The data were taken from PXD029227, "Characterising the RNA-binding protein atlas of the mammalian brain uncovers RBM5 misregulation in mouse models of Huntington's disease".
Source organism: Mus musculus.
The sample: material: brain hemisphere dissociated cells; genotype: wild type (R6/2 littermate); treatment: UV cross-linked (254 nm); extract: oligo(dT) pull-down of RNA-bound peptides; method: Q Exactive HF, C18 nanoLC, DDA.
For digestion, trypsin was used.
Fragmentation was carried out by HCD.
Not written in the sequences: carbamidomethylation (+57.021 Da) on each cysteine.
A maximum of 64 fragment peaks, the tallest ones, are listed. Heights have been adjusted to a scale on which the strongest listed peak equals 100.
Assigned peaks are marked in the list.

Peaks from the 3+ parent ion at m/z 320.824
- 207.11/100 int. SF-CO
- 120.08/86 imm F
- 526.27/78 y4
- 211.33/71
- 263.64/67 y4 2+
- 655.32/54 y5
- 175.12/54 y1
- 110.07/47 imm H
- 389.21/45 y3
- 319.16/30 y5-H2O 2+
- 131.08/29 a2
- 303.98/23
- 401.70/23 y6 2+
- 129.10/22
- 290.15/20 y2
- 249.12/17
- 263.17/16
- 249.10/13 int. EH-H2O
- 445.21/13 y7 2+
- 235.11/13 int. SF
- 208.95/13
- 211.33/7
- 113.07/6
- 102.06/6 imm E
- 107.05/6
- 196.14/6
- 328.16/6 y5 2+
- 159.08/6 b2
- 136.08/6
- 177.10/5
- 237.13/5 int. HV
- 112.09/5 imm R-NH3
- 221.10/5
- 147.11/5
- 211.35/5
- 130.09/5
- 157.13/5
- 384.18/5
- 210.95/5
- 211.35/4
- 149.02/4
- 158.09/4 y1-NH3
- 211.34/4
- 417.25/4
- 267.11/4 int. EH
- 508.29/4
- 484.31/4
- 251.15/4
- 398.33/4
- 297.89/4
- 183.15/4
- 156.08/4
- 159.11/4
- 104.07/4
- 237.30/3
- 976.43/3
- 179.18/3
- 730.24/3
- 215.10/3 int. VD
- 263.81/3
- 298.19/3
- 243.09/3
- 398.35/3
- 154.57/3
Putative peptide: ASFEHVDR (confidence 99%)
Modified residues: none; Formula: C41H61N13O14; Theoretical neutral mass: 959.4461 Da; Share of listed intensity explained: 70%; Bonds covered: 7 of 7; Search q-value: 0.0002; Precursor neutral mass: 959.450 Da